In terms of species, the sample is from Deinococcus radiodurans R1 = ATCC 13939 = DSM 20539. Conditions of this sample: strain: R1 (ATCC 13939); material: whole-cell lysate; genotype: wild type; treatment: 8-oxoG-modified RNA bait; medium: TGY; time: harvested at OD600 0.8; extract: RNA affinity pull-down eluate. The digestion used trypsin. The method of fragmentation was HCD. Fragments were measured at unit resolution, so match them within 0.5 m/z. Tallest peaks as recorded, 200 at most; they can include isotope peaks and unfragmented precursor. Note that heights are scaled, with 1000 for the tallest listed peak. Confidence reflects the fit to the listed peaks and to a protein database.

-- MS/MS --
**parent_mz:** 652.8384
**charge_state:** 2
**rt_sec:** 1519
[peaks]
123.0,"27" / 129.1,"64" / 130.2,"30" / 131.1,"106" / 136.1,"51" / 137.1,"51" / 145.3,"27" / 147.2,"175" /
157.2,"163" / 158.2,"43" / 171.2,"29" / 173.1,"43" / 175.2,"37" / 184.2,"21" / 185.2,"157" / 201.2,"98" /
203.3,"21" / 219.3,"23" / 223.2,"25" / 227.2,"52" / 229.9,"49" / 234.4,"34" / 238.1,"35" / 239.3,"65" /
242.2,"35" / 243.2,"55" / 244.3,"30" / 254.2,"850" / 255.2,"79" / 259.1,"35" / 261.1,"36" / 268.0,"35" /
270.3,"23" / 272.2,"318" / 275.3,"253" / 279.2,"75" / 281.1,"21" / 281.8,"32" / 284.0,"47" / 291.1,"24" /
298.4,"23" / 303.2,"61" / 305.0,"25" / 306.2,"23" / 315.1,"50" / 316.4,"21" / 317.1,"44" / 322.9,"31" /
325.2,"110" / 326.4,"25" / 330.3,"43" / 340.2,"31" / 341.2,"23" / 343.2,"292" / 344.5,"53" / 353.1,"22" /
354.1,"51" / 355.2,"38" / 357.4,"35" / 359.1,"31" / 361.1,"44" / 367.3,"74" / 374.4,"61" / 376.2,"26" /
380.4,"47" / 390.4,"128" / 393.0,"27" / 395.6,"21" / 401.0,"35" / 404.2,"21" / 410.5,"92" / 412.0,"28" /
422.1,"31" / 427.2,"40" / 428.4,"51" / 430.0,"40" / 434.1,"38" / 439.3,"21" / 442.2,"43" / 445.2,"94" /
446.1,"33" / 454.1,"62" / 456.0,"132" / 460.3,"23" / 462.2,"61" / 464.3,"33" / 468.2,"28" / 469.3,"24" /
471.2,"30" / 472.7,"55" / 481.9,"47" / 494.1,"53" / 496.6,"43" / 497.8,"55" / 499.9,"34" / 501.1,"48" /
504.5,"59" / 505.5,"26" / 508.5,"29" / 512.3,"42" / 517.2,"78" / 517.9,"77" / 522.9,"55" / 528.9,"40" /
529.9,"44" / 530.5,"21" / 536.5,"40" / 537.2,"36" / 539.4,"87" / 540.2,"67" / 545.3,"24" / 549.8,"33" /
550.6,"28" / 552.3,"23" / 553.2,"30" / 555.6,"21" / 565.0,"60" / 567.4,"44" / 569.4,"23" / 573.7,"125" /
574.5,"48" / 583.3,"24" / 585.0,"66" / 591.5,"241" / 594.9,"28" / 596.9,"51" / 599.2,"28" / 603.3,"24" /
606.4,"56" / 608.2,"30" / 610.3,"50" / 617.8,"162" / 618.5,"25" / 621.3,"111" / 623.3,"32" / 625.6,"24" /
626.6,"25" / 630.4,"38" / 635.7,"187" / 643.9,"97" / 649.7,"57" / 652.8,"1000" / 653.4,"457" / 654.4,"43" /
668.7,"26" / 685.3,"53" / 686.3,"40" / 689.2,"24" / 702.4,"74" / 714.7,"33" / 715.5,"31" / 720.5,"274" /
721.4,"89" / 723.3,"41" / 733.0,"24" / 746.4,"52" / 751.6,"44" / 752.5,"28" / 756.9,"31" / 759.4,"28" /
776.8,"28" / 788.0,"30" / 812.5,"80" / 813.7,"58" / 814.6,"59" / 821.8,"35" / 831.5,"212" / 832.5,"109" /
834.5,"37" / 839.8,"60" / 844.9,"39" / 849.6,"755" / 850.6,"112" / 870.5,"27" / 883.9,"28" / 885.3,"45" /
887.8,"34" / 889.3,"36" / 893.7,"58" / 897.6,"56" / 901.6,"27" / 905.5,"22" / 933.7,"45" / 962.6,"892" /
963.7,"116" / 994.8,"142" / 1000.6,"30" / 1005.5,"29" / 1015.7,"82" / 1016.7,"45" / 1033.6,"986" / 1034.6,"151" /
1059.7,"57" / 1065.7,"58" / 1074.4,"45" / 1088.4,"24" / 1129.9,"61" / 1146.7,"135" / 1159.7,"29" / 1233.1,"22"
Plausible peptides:
#1 ASLALEESNDKK, confident, 99%
Mods: none
Chemical formula: C54H93N15O22
Calculated monoisotopic mass: 1303.6620 Da
Matched intensity: 42%
Bond coverage: 10 of 11
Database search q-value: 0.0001
Protein: Phospho-2-dehydro-3-deoxyheptonate aldolase/chorismate mutase (DR_1001, Q9RVM6)
Residues: 93-104
Order not fixed by the main ion series: S8-N9
Annotation:
a2: 131.1
y1: 147.2
b3-H2O: 254.2
b3: 272.2
y2: 275.3
b4-H2O: 325.2
b4: 343.2
y3: 390.4
y5: 591.5
y11 2+: 617.8
parent-H2O 2+: 643.9
y6: 720.5
y6 isotope: 721.4
y7-H2O: 831.5
y7-H2O isotope: 832.5
y7: 849.6
y7 isotope: 850.6
b9-H2O: 897.6
y8: 962.6
y8 isotope: 963.7
y9-H2O: 1015.7
y9-H2O isotope: 1016.7
y9: 1033.6
y9 isotope: 1034.6
y10: 1146.7